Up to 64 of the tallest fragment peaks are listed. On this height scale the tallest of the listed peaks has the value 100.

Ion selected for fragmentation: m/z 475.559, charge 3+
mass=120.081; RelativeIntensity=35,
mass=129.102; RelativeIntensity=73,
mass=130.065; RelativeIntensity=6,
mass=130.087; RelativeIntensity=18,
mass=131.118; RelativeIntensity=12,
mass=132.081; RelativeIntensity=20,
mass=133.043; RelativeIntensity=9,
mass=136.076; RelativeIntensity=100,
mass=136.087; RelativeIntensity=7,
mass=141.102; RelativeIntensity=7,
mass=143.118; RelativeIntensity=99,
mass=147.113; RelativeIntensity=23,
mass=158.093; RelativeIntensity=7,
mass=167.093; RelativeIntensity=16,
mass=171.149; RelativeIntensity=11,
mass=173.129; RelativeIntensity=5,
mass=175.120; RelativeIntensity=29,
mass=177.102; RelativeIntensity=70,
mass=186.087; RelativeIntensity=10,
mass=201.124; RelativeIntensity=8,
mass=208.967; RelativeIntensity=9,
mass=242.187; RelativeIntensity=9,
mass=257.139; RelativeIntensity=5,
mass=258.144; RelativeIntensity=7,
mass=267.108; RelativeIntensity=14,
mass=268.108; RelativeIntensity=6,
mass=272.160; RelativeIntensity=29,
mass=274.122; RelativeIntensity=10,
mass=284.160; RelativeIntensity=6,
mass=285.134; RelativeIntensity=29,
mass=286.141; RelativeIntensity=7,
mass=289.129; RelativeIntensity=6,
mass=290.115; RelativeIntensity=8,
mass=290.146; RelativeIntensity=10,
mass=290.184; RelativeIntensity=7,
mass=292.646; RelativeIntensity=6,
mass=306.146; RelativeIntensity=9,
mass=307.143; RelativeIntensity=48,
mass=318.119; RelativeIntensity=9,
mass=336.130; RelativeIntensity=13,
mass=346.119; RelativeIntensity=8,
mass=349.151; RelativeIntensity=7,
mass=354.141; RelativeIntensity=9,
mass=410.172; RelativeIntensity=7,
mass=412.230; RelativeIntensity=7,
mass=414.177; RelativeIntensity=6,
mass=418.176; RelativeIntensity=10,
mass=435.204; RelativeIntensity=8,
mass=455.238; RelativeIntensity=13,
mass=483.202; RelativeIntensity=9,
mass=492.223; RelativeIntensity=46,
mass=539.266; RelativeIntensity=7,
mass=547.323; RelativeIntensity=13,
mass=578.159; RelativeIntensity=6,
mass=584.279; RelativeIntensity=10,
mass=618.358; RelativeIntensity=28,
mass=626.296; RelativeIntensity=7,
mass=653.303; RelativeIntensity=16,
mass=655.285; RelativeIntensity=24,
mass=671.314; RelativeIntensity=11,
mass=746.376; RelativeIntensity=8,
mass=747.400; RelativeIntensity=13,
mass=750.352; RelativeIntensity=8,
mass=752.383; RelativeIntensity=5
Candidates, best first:
1. [+57.0215]-IFHESVYGQC[+57.0215]K - possible, 50%
2. IFH[+57.0215]ESVYGQC[+57.0215]K - unlikely, 25%
3. something unlisted - unlikely, 25%
Identified fragments under the best match: [(147.11, "y1"), (307.14, "y2"), (435.20, "y3"), (492.22, "y4"), (655.29, "y5"), (455.24, "b3"), (584.28, "b4"), (292.65, "b4^2"), (671.31, "b5"), (129.10, "y1-18"), (130.09, "y1-17"), (290.12, "y2-17"), (418.18, "y3-17"), (653.30, "b5-18"), (752.38, "b6-18"), (143.12, "a1"), (290.18, "a2"), (158.09, "internal GQ-28"), (186.09, "internal GQ"), (257.14, "internal FH-28"), (267.11, "internal HE"), (285.13, "internal FH"), (336.13, "internal HES-18"), (346.12, "internal GQC[+57.0215]"), (349.15, "internal YGQ"), (354.14, "internal HES"), (414.18, "internal FHE"), (120.08, "immonium F"), (133.04, "immonium C(cam)"), (136.08, "immonium Y")]

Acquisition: The proteins underwent trypsin digestion. Fragmentation by HCD; spectra measured on Q Exactive HF.